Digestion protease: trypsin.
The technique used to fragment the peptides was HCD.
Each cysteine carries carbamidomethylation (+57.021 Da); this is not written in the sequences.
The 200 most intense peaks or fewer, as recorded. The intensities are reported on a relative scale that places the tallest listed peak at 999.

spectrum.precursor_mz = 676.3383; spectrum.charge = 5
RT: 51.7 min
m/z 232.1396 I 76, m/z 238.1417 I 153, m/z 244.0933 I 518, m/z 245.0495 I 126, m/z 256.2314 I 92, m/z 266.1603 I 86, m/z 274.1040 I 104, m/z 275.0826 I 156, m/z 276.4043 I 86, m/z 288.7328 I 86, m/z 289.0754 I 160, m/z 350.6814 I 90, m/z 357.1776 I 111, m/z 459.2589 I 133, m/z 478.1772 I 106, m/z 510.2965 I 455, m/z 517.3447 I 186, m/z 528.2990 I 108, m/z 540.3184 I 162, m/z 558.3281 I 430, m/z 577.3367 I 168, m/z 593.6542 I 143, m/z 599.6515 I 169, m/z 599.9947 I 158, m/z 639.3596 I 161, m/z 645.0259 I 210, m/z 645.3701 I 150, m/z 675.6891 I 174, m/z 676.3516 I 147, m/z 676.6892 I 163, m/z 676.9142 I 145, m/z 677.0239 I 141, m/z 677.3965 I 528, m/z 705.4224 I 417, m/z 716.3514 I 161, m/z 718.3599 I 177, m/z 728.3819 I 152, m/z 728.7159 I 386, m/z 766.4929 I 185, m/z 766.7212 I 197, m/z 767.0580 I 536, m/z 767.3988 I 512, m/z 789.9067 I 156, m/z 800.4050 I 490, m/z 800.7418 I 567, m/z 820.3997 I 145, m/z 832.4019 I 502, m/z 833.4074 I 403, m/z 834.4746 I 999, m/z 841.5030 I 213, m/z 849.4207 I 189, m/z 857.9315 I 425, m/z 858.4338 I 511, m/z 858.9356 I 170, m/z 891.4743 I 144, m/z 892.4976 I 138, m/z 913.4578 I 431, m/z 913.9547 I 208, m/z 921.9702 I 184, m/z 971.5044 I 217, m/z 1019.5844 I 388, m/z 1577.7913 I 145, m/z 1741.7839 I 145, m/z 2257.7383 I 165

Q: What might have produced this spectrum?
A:
- KTQTVCNFTDGALVQHQEWDGKESTITRK, 0.99

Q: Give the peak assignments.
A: y7+ = 834.4746, y21+++ isotope = 800.7418, int(DGA) = 244.0933, y14++ isotope = 858.4338, b7+ = 832.4019, y21+++ = 800.4050, y9++ = 510.2965, y15-NH3++ = 913.4578, b5+ = 558.3281, y14++ = 857.9315, y6+ = 705.4224, b7+ isotope = 833.4074, y9+ = 1019.5844, y19+++ isotope = 728.7159, y16++ = 971.5044, y15-NH3++ isotope = 913.9547, y20+++ = 766.7212, y22+++ = 849.4207, y4+ = 517.3447, y15++ = 921.9702, b6+ = 718.3599, y14++ 2nd isotope = 858.9356, b5-H2O+ = 540.3184, int(CN) = 275.0826, y19+++ = 728.3819, y13+ = 1577.7913, b4+ = 459.2589, int(DGAL) = 357.1776, int(TDG) = 274.1040, b6-H2O++ = 350.6814

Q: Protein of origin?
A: Fatty acid-binding protein 5 (FABP5, Q01469), residues 82 to 110.

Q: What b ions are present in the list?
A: b4, b5, b6 and b7.

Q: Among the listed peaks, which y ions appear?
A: y4, y6, y7, y9, y13, y14, y15, y16, y19, y20, y21 and y22.

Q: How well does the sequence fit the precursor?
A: The error is +2.4 ppm relative to the theoretical m/z of 676.3367.